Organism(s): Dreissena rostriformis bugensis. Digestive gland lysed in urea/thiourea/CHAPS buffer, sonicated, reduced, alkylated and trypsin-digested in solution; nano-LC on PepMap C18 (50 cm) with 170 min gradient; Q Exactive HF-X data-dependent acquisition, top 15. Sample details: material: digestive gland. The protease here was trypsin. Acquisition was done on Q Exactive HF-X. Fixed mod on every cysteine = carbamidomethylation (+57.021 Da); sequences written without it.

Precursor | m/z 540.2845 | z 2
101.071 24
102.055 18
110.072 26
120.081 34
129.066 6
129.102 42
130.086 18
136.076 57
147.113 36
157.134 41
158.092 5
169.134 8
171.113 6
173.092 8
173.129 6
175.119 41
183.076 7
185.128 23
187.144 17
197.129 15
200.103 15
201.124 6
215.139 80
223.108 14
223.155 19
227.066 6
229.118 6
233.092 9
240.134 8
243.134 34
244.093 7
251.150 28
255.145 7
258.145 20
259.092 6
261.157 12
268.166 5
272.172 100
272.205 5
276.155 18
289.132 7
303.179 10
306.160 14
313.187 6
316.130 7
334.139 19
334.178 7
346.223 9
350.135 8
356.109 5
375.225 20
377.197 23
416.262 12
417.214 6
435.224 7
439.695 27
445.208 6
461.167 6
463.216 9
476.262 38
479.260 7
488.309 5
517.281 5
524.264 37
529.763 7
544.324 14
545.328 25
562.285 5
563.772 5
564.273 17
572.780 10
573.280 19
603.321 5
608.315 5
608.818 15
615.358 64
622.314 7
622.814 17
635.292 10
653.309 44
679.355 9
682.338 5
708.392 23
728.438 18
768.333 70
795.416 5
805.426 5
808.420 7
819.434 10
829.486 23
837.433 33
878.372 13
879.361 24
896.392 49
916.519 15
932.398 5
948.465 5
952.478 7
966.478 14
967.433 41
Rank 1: LEEYGLVEK (prob. 99%)
Molecular formula: C49H78N10O17 | Theoretical neutral mass: 1078.5546 Da | Share of listed intensity explained: 26% | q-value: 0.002 | Protein: Phytanoyl-CoA dioxygenase (DPMN_145385, A0A9D4F5X2) | Location: 54-62 | Cleavage: one end was not made by the enzyme
Fragment annotation: 102.055 = immonium E, 129.102 = y1-H2O, 130.086 = y1-NH3, 136.076 = immonium Y, 147.113 = y1, 215.139 = a2, 243.134 = b2, 258.145 = y2-H2O, 276.155 = y2, 334.178 = internal YGL, 350.135 = internal EYG, 375.225 = y3, 463.216 = internal EYGL, 488.309 = y4, 545.328 = y5, 708.392 = y6, 837.433 = y7, 948.465 = y8-H2O, 966.478 = y8